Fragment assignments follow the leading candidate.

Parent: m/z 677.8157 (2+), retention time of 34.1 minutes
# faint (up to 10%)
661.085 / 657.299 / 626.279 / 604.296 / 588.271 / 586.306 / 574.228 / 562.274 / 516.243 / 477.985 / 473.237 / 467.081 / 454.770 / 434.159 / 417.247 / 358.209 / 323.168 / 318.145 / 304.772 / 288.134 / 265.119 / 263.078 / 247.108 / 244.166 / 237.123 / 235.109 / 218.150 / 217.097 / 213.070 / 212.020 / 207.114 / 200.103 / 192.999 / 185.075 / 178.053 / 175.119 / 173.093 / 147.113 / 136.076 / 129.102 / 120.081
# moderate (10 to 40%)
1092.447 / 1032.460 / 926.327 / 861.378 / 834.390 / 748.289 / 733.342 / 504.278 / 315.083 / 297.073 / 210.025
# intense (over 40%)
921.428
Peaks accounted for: y1 175.119; y3 417.247; y4 504.278; y6 733.342; y7 834.390; y8 921.428; b2 235.109; y9-NH3 1032.460; y9-H2O++ 516.243; b2-H2O 217.097; b3-H2O 288.134; a2 207.114; internal-AQ 200.103; immonium F 120.081
ID: FSAQSTNDSLER
Match probability: 0.99
Alternative assignments: none in contention
Modified residues: none
Molecular formula: C55H87N17O23
Calculated mass: 1353.6161 Da
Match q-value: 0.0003
Protein match: PNPLA domain-containing protein (CHLRE_17g699100v5, A0A2K3CNU4)
Position in protein: 321-332
Stretches of unproven order: F1-S2, A3-Q4, N7-D8, L10-E11

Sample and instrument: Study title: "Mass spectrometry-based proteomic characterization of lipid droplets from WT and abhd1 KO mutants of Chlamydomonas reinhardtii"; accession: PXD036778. The sample is from Chlamydomonas reinhardtii. Lipid droplets were isolated from nitrogen-starved Chlamydomonas reinhardtii wild type and two abhd1 insertional knockout mutants. Label-free proteomics compares the LD protein composition between the mutants and wild type, with three replicates each. Recorded for this sample: material: isolated lipid droplets; treatment: nitrogen starvation; genotype: abhd1-1 knockout. Proteins were subjected to digestion with trypsin. Instrument | Q Exactive HF.